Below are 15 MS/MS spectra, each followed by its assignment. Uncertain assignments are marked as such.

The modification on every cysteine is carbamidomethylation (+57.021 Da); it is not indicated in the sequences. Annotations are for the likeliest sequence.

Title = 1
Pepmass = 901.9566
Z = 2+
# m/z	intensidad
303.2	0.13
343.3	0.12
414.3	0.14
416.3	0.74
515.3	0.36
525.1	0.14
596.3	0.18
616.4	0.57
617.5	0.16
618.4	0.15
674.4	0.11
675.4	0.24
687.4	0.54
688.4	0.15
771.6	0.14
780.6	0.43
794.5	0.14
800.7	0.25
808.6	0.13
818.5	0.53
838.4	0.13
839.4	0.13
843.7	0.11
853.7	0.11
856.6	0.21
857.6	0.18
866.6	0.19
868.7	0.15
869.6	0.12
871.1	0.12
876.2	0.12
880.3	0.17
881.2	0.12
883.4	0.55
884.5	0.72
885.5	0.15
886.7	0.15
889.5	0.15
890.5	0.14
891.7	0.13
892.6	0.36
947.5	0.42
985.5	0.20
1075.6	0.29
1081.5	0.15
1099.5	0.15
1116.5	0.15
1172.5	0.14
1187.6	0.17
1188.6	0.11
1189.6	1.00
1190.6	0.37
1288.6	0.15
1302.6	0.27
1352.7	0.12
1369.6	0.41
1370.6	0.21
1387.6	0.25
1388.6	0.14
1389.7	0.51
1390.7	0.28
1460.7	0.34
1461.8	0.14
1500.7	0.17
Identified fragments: 303.2 -> y2; 416.3 -> y3; 515.3 -> y4; 616.4 -> y5; 687.4 -> y6; 818.5 -> y7; 947.5 -> y8; 1075.6 -> y9; 1189.6 -> y10; 1302.6 -> y11; 1389.7 -> y12; 1460.7 -> y13; 780.6 -> y14^2; 414.3 -> b4; 985.5 -> b9; 1116.5 -> b10; 1187.6 -> b11; 1288.6 -> b12; 1387.6 -> b13; 1500.7 -> b14; 596.3 -> b6-18; 838.4 -> b8-18; 1099.5 -> b10-17; 1369.6 -> b13-18; 892.6 -> parent-18^2; 617.5 -> y5 isotope; 688.4 -> y6 isotope; 1188.6 -> b11 isotope; 1190.6 -> y10 isotope; 1388.6 -> b13 isotope; 1390.7 -> y12 isotope; 1461.8 -> y13 isotope
Sequence: NEVASLNQEMATVLQR
Confidence: 0.99
Alternative assignments: none
Precursor mass error: -0.3 ppm; Intensity explained: 63%; Neutral mass: 1801.899 Da; Order not fixed by the main ion series: N1-E2, Q15-R16

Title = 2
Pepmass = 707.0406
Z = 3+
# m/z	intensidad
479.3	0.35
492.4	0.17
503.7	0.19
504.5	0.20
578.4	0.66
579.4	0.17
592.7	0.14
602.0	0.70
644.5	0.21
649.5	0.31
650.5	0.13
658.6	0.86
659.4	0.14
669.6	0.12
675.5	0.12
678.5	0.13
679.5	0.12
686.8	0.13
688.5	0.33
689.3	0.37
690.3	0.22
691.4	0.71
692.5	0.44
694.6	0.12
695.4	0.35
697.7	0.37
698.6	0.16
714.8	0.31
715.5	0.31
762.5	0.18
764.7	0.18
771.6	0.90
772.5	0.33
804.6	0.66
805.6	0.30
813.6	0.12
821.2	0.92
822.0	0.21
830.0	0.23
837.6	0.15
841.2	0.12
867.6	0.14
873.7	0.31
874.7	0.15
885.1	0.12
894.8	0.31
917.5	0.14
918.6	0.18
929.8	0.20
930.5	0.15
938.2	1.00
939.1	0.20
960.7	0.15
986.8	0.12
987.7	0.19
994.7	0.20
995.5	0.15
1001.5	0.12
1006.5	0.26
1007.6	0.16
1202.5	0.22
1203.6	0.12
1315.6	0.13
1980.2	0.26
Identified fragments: 479.3 -> y4; 578.4 -> y5; 691.4 -> y6; 804.6 -> y7; 917.5 -> y8; 686.8 -> y12^2; 873.7 -> y15^2; 938.2 -> y16^2; 994.7 -> y17^2; 1202.5 -> b10; 602.0 -> b10^2; 1315.6 -> b11; 658.6 -> b11^2; 714.8 -> b12^2; 771.6 -> b13^2; 821.2 -> b14^2; 894.8 -> b15^2; 649.5 -> b11-18^2; 762.5 -> b13-18^2; 579.4 -> y5 isotope; 805.6 -> y7 isotope; 1203.6 -> b10 isotope
Sequence: MLEEDELRDAILLVFANK
Confidence: 0.99
Alternative assignments: none
Precursor mass error: -1.5 ppm; Intensity explained: 54%; Neutral mass: 2118.100 Da; Order not fixed by the main ion series: E4-E6, L7-A10, A16-K18

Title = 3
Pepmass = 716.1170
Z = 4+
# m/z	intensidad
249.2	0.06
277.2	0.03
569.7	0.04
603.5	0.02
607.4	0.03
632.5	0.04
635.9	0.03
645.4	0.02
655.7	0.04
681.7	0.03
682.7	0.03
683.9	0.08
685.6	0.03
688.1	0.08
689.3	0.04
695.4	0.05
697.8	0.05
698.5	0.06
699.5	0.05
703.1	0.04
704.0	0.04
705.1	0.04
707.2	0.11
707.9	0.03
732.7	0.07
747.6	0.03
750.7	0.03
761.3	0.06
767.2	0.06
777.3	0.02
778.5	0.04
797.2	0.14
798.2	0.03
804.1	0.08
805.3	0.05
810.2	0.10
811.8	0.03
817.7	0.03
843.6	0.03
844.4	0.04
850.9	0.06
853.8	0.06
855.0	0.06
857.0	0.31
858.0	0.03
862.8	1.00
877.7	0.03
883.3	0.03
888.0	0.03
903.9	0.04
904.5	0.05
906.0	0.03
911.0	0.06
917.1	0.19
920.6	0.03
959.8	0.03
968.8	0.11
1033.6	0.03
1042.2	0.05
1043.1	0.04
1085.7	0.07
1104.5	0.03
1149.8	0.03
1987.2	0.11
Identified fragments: 645.4 -> y5; 632.5 -> y10^2; 732.7 -> y12^2; 797.2 -> y13^2; 853.8 -> y14^2; 903.9 -> y15^2; 968.8 -> y16^2; 1042.2 -> y17^2; 1085.7 -> y18^2; 1149.8 -> y19^2; 810.2 -> y20^3; 843.6 -> y21^3; 862.8 -> y22^3; 917.1 -> y23^3; 277.2 -> b2; 249.2 -> a2
Sequence: LYGTEQSFETIESLVYKEVDNIRK
Confidence: 0.99
Alternative assignments: none
Precursor mass error: -3.7 ppm; Intensity explained: 46%; Neutral mass: 2860.439 Da; Order not fixed by the main ion series: S13-L14, V15-V19, D20-K24

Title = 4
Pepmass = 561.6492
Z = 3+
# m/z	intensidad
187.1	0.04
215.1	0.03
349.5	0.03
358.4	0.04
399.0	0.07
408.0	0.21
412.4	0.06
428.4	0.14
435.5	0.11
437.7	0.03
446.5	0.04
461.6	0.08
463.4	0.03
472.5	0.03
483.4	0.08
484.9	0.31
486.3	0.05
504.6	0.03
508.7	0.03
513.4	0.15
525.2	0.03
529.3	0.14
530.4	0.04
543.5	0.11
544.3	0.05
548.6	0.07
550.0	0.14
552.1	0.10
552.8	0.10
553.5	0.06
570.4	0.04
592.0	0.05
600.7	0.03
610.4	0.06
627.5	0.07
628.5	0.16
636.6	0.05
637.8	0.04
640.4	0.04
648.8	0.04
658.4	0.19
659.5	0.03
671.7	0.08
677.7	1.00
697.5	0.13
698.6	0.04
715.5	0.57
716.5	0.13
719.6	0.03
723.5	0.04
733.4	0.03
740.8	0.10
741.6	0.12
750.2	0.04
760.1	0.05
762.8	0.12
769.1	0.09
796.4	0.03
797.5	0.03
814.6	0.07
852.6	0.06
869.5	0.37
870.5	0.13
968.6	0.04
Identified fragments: 428.4 -> y4; 658.4 -> y6; 715.5 -> y7; 814.6 -> y8; 408.0 -> y8^2; 472.5 -> y9^2; 636.6 -> y13^2; 750.2 -> y15^2; 412.4 -> b4; 483.4 -> b5; 570.4 -> b6; 627.5 -> b7; 869.5 -> b9; 435.5 -> b9^2; 968.6 -> b10; 484.9 -> b10^2; 513.4 -> b11^2; 628.5 -> b13^2; 769.1 -> b16^2; 697.5 -> y7-18; 610.4 -> b7-17; 529.3 -> y5 or y10^2; 659.5 -> y6 isotope; 698.6 -> y7-18 isotope; 716.5 -> y7 isotope; 870.5 -> b9 isotope
Sequence: IANLASGLEVGETPIAK
Confidence: 0.99
Alternative assignments: none
Precursor mass error: +0.4 ppm; Intensity explained: 53%; Neutral mass: 1681.926 Da; Order not fixed by the main ion series: I1-A2, N3-L4, E12-T13, P14-A16

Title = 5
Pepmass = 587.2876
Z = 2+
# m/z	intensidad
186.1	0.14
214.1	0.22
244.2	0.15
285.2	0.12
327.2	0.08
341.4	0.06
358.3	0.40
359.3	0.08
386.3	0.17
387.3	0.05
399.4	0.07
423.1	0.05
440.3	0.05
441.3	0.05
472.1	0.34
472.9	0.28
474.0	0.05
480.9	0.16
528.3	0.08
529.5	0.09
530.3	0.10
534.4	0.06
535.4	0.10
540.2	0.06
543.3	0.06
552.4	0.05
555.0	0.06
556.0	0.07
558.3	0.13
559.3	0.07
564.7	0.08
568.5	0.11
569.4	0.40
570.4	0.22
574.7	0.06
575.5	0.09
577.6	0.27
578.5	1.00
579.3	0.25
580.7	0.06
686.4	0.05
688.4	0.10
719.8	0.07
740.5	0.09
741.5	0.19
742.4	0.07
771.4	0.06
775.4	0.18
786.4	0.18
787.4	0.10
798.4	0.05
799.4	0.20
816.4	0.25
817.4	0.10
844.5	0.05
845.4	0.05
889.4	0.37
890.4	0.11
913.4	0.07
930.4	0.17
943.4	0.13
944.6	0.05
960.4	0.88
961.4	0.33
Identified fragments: 244.2 -> y2; 358.3 -> y3; 528.3 -> y5; 688.4 -> y6; 775.4 -> y7; 889.4 -> y8; 960.4 -> y9; 480.9 -> y9^2; 530.3 -> y10^2; 214.1 -> b2; 285.2 -> b3; 399.4 -> b4; 816.4 -> b8; 930.4 -> b9; 943.4 -> y9-17; 686.4 -> b7-17; 798.4 -> b8-18; 799.4 -> b8-17; 913.4 -> b9-17; 186.1 -> a2; 578.5 -> parent-18^2; 359.3 -> y3 isotope; 817.4 -> b8 isotope; 890.4 -> y8 isotope; 944.6 -> y9-17 isotope; 961.4 -> y9 isotope
Sequence: NVANSCGINPK
Confidence: 0.99
Alternative assignments: none
Precursor mass error: -0.1 ppm; Intensity explained: 56%; Neutral mass: 1172.561 Da; Order not fixed by the main ion series: G7-I8, P10-K11

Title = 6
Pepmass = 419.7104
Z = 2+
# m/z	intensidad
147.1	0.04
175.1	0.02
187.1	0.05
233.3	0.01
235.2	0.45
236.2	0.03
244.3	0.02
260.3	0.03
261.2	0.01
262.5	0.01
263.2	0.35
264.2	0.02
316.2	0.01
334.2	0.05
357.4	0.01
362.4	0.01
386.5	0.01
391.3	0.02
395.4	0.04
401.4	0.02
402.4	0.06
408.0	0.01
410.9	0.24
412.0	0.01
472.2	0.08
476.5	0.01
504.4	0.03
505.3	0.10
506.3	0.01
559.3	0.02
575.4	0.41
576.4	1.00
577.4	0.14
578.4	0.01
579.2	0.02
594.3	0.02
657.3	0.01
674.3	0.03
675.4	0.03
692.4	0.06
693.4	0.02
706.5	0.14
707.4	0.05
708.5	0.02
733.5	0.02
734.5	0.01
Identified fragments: 147.1 -> y1; 260.3 -> y2; 505.3 -> y4; 576.4 -> y5; 263.2 -> b2; 334.2 -> b3; 692.4 -> b6; 559.3 -> y5-17; 706.5 -> y6-17; 674.3 -> b6-18; 235.2 -> a2; 410.9 -> parent-18^2; 506.3 -> y4 isotope; 577.4 -> y5 isotope; 693.4 -> b6 isotope; 707.4 -> y6-17 isotope
Sequence: DFANMIK
Confidence: 0.98
Alternative assignments: none
Precursor mass error: +0.9 ppm; Intensity explained: 72%; Neutral mass: 837.406 Da; Order not fixed by the main ion series: D1-F2, N4-M5

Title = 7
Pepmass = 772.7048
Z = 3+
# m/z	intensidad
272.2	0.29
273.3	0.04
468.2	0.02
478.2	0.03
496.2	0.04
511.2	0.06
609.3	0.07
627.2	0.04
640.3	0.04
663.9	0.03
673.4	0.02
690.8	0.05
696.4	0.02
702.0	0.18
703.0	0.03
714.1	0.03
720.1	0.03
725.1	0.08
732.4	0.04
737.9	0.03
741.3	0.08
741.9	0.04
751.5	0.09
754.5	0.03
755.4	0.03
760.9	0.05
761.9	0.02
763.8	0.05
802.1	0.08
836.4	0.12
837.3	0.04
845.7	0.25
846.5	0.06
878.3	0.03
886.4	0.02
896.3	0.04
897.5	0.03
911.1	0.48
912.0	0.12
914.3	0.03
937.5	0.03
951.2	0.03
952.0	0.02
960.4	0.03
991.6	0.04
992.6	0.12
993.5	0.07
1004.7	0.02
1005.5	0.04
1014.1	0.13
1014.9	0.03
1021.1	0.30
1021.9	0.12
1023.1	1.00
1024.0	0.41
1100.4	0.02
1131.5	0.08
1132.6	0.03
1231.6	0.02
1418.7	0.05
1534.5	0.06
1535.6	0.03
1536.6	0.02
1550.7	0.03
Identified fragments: 272.2 -> y2; 673.4 -> y12^2; 702.0 -> y13^2; 751.5 -> y14^2; 802.1 -> y15^2; 845.7 -> y16^2; 911.1 -> y17^2; 992.6 -> y18^2; 1021.1 -> y19^2; 725.1 -> y20^3; 496.2 -> b5; 627.2 -> b6; 714.1 -> b7; 914.3 -> b9; 1534.5 -> b15; 1023.1 -> b20^2; 896.3 -> b9-18; 1014.1 -> b20-18^2; 897.5 -> b9-18 isotope; 1535.6 -> b15 isotope
Sequence: SGMGYMSTVGYTGIEPGIKDPR
Confidence: 0.99
Alternative assignments: none
Precursor mass error: -0.0 ppm; Intensity explained: 59%; Neutral mass: 2315.093 Da; Order not fixed by the main ion series: S1-G2, Y11-E15, P16-D20, P21-R22

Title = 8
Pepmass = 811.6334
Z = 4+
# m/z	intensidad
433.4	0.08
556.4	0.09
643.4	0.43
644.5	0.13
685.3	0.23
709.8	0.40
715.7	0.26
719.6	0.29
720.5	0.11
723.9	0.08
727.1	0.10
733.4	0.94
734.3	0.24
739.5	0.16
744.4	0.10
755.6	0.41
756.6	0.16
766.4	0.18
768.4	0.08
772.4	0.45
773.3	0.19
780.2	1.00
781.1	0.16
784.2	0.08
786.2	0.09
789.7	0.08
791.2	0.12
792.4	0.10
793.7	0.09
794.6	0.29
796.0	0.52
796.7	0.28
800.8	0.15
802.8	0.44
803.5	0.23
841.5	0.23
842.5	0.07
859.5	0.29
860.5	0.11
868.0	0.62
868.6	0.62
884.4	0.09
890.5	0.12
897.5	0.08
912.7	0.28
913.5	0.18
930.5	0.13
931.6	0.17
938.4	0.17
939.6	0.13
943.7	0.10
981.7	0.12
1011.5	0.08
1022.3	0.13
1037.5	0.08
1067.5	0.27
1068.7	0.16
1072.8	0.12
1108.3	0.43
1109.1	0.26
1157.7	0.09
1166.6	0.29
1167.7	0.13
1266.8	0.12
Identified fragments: 643.4 -> y5; 744.4 -> y6; 859.5 -> y7; 930.5 -> y8; 1067.5 -> y19^2; 755.6 -> b12^2; 1022.3 -> b17^2; 1072.8 -> b18^2; 1108.3 -> b19^2; 1157.7 -> b20^2; 772.4 -> b20^3; 796.0 -> b21^3; 841.5 -> y7-18; 1011.5 -> y9-18; 868.0 -> y16^2 or b23^3; 644.5 -> y5 isotope; 842.5 -> y7-18 isotope; 860.5 -> y7 isotope
Sequence: GYNKIPYCNVHYPTTSFTAVADTPENQR
Confidence: 0.90
Alternative assignments: none
Precursor mass error: -1.4 ppm; Intensity explained: 32%; Neutral mass: 3242.504 Da; Order not fixed by the main ion series: G1-N9, V10-Y12, P13-F17, P24-R28

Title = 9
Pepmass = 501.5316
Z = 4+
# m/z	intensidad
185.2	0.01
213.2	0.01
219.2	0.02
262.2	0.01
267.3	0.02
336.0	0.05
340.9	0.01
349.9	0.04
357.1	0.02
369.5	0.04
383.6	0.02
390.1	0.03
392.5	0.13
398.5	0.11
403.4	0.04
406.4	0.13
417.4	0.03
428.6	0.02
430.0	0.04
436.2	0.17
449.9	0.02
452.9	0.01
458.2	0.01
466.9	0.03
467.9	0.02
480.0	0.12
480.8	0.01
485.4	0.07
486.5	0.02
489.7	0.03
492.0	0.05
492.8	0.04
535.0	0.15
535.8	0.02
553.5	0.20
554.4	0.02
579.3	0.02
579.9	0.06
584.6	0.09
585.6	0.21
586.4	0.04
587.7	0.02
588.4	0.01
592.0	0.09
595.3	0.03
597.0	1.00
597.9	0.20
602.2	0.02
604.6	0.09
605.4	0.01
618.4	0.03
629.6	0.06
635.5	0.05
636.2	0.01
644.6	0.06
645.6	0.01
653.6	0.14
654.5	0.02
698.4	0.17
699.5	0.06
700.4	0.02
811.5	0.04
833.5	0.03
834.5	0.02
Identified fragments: 602.2 -> y5; 480.0 -> y8^2; 553.5 -> y9^2; 597.0 -> y10^2; 398.5 -> y10^3; 653.6 -> y11^2; 436.2 -> y11^3; 585.6 -> b5; 698.4 -> b6; 811.5 -> b7; 406.4 -> b7^2; 449.9 -> b8^2; 579.9 -> b10^2; 586.4 -> b5 isotope; 699.5 -> b6 isotope
Sequence: VLKEDILSFIKDQETPK
Confidence: 0.99
Alternative assignments: none
Precursor mass error: -0.7 ppm; Intensity explained: 56%; Neutral mass: 2002.097 Da; Order not fixed by the main ion series: V1-D5, K11-D12, Q13-K17

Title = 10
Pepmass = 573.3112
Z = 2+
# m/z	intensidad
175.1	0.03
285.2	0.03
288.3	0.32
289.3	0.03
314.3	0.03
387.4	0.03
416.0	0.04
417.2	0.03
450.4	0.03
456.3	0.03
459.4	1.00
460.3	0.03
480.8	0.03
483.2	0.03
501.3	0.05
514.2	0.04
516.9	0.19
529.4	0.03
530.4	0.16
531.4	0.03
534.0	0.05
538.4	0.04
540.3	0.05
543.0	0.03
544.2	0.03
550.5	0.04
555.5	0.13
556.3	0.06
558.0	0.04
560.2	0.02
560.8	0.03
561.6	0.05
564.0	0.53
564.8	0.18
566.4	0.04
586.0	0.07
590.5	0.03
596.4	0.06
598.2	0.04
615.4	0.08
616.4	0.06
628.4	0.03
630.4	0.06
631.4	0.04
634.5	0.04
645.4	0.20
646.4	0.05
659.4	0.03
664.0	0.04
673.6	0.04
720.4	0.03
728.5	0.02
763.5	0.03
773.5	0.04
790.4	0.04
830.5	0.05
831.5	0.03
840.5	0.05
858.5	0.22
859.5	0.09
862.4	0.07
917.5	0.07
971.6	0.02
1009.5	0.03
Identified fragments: 175.1 -> y1; 288.3 -> y2; 530.4 -> y4; 645.4 -> y5; 773.5 -> y6; 917.5 -> y8; 459.4 -> y8^2; 516.9 -> y9^2; 501.3 -> b5; 858.5 -> b8; 971.6 -> b9; 628.4 -> y5-17; 483.2 -> b5-18; 598.2 -> b6-18; 840.5 -> b8-18; 564.0 -> parent-18^2; 531.4 -> y4 isotope; 646.4 -> y5 isotope; 859.5 -> b8 isotope
Sequence: LDSGKDLEIR
Confidence: 0.99
Alternative assignments: none
Precursor mass error: -0.8 ppm; Intensity explained: 61%; Neutral mass: 1144.608 Da; Order not fixed by the main ion series: S3-G4, L7-E8

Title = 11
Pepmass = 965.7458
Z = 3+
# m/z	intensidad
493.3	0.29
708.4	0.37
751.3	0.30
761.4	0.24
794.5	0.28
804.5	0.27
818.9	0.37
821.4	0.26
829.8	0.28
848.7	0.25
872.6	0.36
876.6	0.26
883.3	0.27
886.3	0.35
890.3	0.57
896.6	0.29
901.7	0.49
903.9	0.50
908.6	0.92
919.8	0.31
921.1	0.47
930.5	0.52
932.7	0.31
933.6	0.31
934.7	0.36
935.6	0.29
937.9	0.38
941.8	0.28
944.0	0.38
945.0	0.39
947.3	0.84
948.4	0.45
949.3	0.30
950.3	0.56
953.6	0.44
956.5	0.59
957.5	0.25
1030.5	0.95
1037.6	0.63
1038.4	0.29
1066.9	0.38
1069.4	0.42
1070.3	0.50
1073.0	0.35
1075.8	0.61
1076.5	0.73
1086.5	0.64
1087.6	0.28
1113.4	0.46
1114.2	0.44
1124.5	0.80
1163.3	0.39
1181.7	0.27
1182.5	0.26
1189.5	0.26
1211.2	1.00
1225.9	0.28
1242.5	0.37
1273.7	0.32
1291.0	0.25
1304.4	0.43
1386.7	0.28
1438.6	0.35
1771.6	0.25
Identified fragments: 761.4 -> y6; 908.6 -> y7; 1037.6 -> y8; 1124.5 -> y9; 1038.4 -> y18^2; 821.4 -> b8; 950.3 -> b9; 1113.4 -> b10; 1242.5 -> b11; 794.5 -> b15^2; 829.8 -> b16^2; 1771.6 -> b17; 886.3 -> b17^2; 1189.5 -> b22^2; 921.1 -> b18-18^2; 883.3 -> y16-18^2 or y16-17^2; 1304.4 -> b24^2 or y23^2
Sequence: DGDPYSGEEYESNSGAISEFNEMVLR
Confidence: 0.90
Alternative assignments: none
Precursor mass error: -1.1 ppm; Intensity explained: 27%; Neutral mass: 2894.216 Da; Order not fixed by the main ion series: D1-E8, S12-G15, N21-E22, M23-R26

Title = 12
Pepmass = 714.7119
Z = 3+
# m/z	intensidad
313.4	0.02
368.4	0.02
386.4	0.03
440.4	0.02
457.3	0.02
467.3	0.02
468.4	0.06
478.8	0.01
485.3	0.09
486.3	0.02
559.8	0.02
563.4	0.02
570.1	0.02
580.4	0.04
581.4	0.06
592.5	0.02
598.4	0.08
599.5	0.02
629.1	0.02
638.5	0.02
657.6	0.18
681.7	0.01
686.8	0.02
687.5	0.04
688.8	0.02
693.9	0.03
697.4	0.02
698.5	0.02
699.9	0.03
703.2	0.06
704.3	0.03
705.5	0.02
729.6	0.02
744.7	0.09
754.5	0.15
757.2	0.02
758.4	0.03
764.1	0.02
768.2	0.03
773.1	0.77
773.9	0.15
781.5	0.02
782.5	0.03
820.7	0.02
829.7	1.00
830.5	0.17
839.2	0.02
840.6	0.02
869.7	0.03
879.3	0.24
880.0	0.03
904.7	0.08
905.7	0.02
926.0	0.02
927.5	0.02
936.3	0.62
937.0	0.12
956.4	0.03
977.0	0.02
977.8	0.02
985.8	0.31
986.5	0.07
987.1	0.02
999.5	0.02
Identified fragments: 570.1 -> y11^2; 686.8 -> y13^2; 744.7 -> y14^2; 773.1 -> y15^2; 829.7 -> y16^2; 879.3 -> y17^2; 936.3 -> y18^2; 985.8 -> y19^2; 657.6 -> y19^3; 485.3 -> b5; 598.4 -> b6; 581.4 -> b6-17; 986.5 -> b10-18; 486.3 -> b5 isotope; 599.5 -> b6 isotope
Sequence: TAVNVLGDSFGAGIVEHLSQK
Confidence: 0.90
Alternative assignments: none
Precursor mass error: +1.0 ppm; Intensity explained: 68%; Neutral mass: 2141.114 Da; Order not fixed by the main ion series: T1-A2, S9-F10, G11-K21

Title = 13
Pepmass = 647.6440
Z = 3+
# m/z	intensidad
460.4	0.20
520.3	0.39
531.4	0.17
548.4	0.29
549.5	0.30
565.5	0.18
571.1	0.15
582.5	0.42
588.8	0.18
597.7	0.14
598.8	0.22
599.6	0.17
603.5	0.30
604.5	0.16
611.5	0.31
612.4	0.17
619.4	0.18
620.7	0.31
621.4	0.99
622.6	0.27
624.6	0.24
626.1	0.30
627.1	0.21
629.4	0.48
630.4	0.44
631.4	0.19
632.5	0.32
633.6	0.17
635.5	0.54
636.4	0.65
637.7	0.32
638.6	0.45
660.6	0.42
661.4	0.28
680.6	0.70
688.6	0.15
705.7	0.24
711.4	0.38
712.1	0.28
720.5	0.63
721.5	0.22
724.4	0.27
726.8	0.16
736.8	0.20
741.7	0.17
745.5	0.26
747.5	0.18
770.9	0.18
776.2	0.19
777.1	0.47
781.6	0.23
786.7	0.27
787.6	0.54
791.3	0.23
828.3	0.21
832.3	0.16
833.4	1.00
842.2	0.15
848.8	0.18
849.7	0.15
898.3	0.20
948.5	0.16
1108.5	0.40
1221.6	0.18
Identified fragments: 520.3 -> y4; 621.4 -> y5; 720.5 -> y6; 948.5 -> y8; 548.4 -> y9^2; 741.7 -> y13^2; 777.1 -> y14^2; 460.4 -> b5; 531.4 -> b6; 747.5 -> b8; 1108.5 -> b11; 1221.6 -> b12; 611.5 -> b12^2; 711.4 -> b14^2; 898.3 -> b17^2; 833.4 -> y7 or b16^2; 721.5 -> y6 isotope
Sequence: SGMLAAESVFDLVTDEEK
Confidence: 0.99
Alternative assignments: none
Precursor mass error: +0.9 ppm; Intensity explained: 33%; Neutral mass: 1939.910 Da; Order not fixed by the main ion series: S1-L4, E7-S8, D15-E17

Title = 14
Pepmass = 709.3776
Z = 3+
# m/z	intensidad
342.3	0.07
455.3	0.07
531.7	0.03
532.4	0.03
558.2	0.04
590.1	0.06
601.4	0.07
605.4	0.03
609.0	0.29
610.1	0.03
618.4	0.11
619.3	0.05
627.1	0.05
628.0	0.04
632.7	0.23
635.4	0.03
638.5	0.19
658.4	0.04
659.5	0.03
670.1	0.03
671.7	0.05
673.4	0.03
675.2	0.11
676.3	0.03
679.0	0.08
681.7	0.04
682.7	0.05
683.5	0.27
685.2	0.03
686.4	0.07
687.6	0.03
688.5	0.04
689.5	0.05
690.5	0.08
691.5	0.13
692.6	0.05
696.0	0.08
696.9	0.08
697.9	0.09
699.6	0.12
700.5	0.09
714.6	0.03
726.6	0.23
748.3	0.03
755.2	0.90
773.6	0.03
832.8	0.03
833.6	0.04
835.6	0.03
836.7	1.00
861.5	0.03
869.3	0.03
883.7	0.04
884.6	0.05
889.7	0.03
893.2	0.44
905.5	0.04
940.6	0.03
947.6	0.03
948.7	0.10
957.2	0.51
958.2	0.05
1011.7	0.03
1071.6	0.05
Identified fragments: 905.5 -> y8; 726.6 -> y13^2; 755.2 -> y14^2; 836.7 -> y15^2; 893.2 -> y16^2; 957.2 -> y17^2; 638.5 -> y17^3; 342.3 -> b3; 455.3 -> b4; 618.4 -> b5; 691.5 -> y6-18; 601.4 -> b5-17; 619.3 -> b5 isotope; 692.6 -> y6-18 isotope
Sequence: NVQLYGPTNFSPVINHVAR
Confidence: 0.90
Alternative assignments: none
Precursor mass error: +1.9 ppm; Intensity explained: 56%; Neutral mass: 2125.111 Da; Order not fixed by the main ion series: N1-V2, P7-S11, P12-R19

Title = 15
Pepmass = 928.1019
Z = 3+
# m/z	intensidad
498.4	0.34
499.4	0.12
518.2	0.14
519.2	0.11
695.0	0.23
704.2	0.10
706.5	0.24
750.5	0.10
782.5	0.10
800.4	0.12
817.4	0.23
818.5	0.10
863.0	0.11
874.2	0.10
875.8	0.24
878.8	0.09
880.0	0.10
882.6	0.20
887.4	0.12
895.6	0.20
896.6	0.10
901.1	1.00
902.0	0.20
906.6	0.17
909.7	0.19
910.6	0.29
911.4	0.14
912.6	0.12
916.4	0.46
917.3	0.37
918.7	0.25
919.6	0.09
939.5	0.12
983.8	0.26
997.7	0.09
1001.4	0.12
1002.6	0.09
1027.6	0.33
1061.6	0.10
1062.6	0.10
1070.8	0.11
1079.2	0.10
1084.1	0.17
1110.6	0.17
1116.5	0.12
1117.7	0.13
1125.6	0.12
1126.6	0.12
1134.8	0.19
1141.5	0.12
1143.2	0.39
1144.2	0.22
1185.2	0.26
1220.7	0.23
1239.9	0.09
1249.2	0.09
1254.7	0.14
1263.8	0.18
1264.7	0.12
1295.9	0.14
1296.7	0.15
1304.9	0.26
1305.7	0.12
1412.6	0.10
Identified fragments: 498.4 -> y4; 887.4 -> y7; 1001.4 -> y8; 1116.5 -> y9; 983.8 -> y16^2; 817.4 -> b7; 704.2 -> b12^2; 1079.2 -> b18^2; 1143.2 -> b19^2; 1304.9 -> b22^2; 800.4 -> b7-17; 695.0 -> b12-18^2; 1061.6 -> b9 or y17^2; 499.4 -> y4 isotope; 818.5 -> b7 isotope; 1002.6 -> y8 isotope
Sequence: QFCGPARPFVMDIM(+15.99)DNNM(+15.99)QPLIR
Confidence: 0.70
Alternative assignments: QFCGPARPFVM(+15.99)DIMDNNM(+15.99)QPLIR [0.20]
These differ only in where the modification sits.
Neutral mass: 2781.284 Da

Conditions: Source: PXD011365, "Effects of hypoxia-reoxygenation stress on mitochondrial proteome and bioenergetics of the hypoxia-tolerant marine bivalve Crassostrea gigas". Derived from Magallana gigas. Proteolytic enzyme: trypsin. Fragments were measured at unit resolution, so match them within 0.5 m/z.